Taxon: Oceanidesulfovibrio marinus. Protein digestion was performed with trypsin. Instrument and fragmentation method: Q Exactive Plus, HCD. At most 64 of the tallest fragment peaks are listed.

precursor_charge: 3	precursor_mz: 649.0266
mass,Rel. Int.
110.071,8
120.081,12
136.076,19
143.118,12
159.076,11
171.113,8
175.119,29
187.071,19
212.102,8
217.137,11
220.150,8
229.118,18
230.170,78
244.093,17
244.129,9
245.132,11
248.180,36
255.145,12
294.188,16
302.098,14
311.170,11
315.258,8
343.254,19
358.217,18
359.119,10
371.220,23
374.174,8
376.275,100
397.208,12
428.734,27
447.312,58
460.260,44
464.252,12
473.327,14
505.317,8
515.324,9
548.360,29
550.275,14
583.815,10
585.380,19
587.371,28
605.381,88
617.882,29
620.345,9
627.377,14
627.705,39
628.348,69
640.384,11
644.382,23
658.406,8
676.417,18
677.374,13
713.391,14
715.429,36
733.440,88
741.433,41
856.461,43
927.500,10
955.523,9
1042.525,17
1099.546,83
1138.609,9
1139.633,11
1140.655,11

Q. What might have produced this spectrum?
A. [TMT6plex]-TEPALDADGIGAGTAK[TMT6plex]
Confidence: confident, 99%

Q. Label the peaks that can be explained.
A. 376.28 is y1, 447.31 is y2, 548.36 is y3, 605.38 is y4, 676.42 is y5, 733.44 is y6, 460.26 is b2, 628.35 is b4, 741.43 is b5, 856.46 is b6, 927.50 is b7, 1042.53 is b8, 1099.55 is b9, 587.37 is y4-H2O, 294.19 is y4-H2O++, 658.41 is y5-H2O, 715.43 is y6-H2O, 358.22 is y6-H2O++, 143.12 is internal GI-CO, 159.08 is internal GT, 171.11 is internal GI, 187.07 is internal DA, 229.12 is internal LD, 244.09 is internal ADG, 302.10 is internal DAD, 359.12 is internal DADG, 397.21 is internal PALD, 230.17 is whole tag

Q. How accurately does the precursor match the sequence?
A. The m/z should be 649.0263 in theory, so the error is +0.5 ppm.

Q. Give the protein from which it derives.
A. OmpA-like domain-containing protein (E8L03_01615, A0ABX6NBH6), residues 232 to 247 (shared; other genes: 1).

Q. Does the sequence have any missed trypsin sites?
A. None were missed.